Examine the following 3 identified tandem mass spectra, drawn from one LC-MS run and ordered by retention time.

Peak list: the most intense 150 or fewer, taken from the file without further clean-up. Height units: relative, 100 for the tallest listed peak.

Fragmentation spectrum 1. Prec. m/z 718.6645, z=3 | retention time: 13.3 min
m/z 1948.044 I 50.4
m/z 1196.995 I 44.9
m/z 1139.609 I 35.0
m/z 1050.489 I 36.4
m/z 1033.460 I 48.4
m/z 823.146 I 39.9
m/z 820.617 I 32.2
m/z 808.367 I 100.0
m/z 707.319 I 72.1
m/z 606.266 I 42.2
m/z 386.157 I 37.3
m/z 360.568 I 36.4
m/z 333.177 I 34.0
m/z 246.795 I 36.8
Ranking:
1) KEEATASTSGAANQTTGTDADK (highly likely, 90%)
Precursor error: -0.2 ppm
Annotated peaks: 333.177 (y3), 606.266 (y6), 707.319 (y7), 808.367 (y8), 1033.460 (b11), 1050.489 (y10)

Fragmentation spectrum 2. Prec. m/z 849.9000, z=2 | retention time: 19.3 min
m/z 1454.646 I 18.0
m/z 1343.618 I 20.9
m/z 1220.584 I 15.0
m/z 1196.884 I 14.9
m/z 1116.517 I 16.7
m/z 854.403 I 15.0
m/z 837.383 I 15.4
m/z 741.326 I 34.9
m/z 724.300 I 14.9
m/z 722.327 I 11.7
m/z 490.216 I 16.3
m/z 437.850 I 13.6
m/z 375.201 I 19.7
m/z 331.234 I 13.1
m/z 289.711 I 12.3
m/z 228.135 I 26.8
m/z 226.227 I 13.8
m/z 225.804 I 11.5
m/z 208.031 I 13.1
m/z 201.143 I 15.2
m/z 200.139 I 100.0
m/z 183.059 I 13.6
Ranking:
1) NIQNNNFINHDNNK (highly likely, 90%)
Precursor error: -0.9 ppm
Annotated peaks: 200.139 (a2), 201.143 (a2 isotope), 228.135 (b2), 375.201 (y3), 724.300 (y6-NH3), 741.326 (y6), 837.383 (y7-NH3), 854.403 (y7), 1343.618 (y11), 1454.646 (y12-NH3)

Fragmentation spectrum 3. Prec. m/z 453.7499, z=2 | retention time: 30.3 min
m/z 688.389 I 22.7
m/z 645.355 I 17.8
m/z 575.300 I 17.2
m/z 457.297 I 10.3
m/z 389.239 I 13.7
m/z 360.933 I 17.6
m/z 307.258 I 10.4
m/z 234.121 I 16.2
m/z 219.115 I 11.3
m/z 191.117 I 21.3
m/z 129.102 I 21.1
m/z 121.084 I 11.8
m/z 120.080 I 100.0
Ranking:
1) FAIGELEK (highly likely, 90%)
Precursor error: -0.6 ppm
Annotated peaks: 120.080 (Imm-F), 121.084 (Imm-F isotope), 129.102 (y1-H2O), 191.117 (a2), 219.115 (b2), 389.239 (y3), 575.300 (y5), 688.389 (y6)

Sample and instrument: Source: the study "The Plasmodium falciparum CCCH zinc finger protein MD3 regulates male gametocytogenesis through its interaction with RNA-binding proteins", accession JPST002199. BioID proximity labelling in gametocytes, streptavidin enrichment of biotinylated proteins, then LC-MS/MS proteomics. The digest was prepared with trypsin. Fragmentation | HCD.